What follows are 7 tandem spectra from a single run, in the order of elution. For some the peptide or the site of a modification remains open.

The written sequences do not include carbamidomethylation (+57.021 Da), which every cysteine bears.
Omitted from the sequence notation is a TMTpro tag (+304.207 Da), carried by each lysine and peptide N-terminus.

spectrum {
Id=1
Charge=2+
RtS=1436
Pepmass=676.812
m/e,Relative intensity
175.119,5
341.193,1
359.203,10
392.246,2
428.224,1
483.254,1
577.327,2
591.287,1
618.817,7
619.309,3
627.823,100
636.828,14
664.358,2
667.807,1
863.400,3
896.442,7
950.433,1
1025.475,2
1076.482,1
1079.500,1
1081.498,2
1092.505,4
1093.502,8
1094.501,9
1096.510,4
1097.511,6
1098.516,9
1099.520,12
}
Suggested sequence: SGQSYS(+79.97)PSR
Chance of being right: 99%
Other contenders: n/a
Assignments: 175.12 is y1, 341.19 is y3-H2O, 359.20 is y3, 392.25 is b1, 428.22 is y4-H3PO4, 577.33 is b3, 591.29 is y5-H3PO4, 627.82 is precursor-H3PO4²⁺, 664.36 is b4, 667.81 is precursor-H2O²⁺, 863.40 is y8-H3PO4, 896.44 is b6-H3PO4

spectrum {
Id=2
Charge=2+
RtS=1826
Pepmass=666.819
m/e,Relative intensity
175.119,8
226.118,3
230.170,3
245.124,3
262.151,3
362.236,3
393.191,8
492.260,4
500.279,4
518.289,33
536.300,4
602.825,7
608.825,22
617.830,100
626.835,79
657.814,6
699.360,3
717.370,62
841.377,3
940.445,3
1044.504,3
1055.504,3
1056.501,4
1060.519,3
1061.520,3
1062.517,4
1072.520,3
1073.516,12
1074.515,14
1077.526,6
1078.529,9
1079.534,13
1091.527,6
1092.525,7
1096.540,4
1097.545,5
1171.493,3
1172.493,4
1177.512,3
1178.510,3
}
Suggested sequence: GSS(+79.97)PQVMSR
Chance of being right: 95%
Other contenders: GS(+79.97)SPQVMSR 5%
The fragments leave the site open.
Assignments (best match): 175.12 is y1, 226.12 is PQ internal, 245.12 is y2-NH3, 262.15 is y2, 362.24 is b1, 393.19 is y3, 492.26 is y4, 518.29 is b3-H3PO4, 617.83 is precursor-H3PO4²⁺, 657.81 is precursor-H2O²⁺, 699.36 is y6-H2O, 717.37 is y6, 841.38 is b5, 940.45 is b6

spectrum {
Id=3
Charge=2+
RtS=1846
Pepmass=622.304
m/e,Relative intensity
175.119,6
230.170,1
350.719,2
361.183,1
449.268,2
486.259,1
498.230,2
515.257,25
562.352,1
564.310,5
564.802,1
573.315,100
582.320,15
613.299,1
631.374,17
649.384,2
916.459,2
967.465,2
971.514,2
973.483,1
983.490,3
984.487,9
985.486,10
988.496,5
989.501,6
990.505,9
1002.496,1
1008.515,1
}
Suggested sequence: GSLS(+79.97)PGGER
Chance of being right: 99%
Other contenders: n/a
Assignments: 175.12 is y1, 361.18 is y3, 449.27 is b2, 498.23 is y5-NH3, 515.26 is y5, 562.35 is b3, 573.32 is precursor-H3PO4²⁺, 613.30 is precursor-H2O²⁺, 631.37 is b4-H3PO4, 971.51 is b8-H3PO4

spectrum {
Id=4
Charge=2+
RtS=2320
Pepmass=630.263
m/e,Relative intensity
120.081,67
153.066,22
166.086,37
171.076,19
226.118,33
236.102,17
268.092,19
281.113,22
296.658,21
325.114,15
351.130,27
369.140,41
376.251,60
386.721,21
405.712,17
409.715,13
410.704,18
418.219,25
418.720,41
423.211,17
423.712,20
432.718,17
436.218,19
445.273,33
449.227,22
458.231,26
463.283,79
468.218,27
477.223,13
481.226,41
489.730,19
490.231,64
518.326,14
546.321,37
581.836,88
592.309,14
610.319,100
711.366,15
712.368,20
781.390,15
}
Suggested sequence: ASM(+15.99)TS(+79.97)TDF
Chance of being right: 60%
Other contenders: ASM(+15.99)TST(+79.97)DF 35%
The fragments leave the site open.
Assignments (best match): 120.08 is imm F, 166.09 is y1, 281.11 is y2, 376.25 is b1, 445.27 is b2-H2O, 463.28 is b2, 546.32 is b3-CH4SO, 592.31 is b3-H2O, 610.32 is b3, 711.37 is b4

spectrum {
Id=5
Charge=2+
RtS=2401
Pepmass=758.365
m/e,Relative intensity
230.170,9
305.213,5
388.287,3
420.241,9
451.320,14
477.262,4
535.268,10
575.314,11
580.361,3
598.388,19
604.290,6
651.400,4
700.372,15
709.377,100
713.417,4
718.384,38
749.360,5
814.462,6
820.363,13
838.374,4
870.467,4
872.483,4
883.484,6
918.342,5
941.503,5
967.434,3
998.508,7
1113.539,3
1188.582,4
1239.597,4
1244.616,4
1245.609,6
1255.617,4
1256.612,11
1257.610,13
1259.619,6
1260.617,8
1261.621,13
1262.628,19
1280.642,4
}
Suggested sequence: DDS(+79.97)TDFK
Chance of being right: 98%
Other contenders: n/a
Assignments: 305.21 is whole tag, 420.24 is b1, 451.32 is y1, 535.27 is b2, 598.39 is y2, 604.29 is b3-H3PO4, 709.38 is precursor-H3PO4²⁺, 713.42 is y3, 749.36 is precursor-H2O²⁺, 814.46 is y4, 820.36 is b5-H3PO4, 883.48 is y5-H3PO4, 918.34 is b5, 967.43 is b6-H3PO4, 998.51 is y6-H3PO4

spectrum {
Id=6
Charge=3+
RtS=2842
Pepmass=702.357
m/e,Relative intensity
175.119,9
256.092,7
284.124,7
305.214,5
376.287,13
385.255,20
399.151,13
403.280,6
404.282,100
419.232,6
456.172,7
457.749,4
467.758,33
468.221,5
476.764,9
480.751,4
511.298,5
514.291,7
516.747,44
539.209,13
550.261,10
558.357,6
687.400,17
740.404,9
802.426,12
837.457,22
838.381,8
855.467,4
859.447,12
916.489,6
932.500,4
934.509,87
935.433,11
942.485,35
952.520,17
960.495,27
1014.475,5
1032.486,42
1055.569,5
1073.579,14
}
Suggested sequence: VPGEDGTLPPTQGS(+79.97)PLR
Chance of being right: 98%
Other contenders: n/a
Assignments: 175.12 is y1, 284.12 is PGE internal, 305.21 is whole tag, 376.29 is a1, 385.26 is y3, 399.15 is PGED internal, 404.28 is b1, 419.23 is y8-H3PO4²⁺, 456.17 is PGEDG internal, 467.76 is y9-H3PO4²⁺, 468.22 is y8²⁺, 511.30 is y5-H3PO4, 516.75 is y9²⁺, 558.36 is b3, 687.40 is b4, 740.40 is y7-H3PO4, 802.43 is b5, 837.46 is y8-H3PO4, 838.38 is y7, 859.45 is b6, 932.50 is a7, 934.51 is y9-H3PO4, 935.43 is y8, 942.49 is b7-H2O, 960.50 is b7, 1014.48 is y9-H2O, 1032.49 is y9, 1055.57 is b8-H2O, 1073.58 is b8

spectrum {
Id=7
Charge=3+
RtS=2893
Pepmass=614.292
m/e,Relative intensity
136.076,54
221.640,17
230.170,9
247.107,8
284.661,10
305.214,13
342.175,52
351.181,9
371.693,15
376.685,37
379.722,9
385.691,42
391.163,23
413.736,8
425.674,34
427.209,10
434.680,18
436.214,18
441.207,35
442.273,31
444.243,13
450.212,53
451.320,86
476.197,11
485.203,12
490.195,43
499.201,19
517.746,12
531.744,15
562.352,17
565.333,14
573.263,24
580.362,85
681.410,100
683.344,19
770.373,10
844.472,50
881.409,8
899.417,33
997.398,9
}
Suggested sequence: HGS(+79.97)DSEYTEK
Chance of being right: 99%
Other contenders: n/a
Assignments: 136.08 is imm Y, 221.64 is b1²⁺, 284.66 is b3-H3PO4²⁺, 305.21 is whole tag, 342.18 is b4-H3PO4²⁺, 385.69 is b5-H3PO4²⁺, 391.16 is b4²⁺, 413.74 is y4-H2O²⁺, 425.67 is b5-H2O²⁺, 434.68 is b5²⁺, 442.27 is b1, 450.21 is b6-H3PO4²⁺, 451.32 is y1, 490.20 is b6-H2O²⁺, 499.20 is b6²⁺, 531.74 is b7-H3PO4²⁺, 562.35 is y2-H2O, 580.36 is y2, 681.41 is y3, 683.34 is b4-H3PO4, 770.37 is b5-H3PO4, 844.47 is y4, 899.42 is b6-H3PO4, 997.40 is b6

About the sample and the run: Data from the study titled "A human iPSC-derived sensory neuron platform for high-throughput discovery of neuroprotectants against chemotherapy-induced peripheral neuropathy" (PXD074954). Organism(s): Homo sapiens. The digest was prepared with trypsin. Fragment spectra were generated by HCD and measured on Orbitrap Ascend.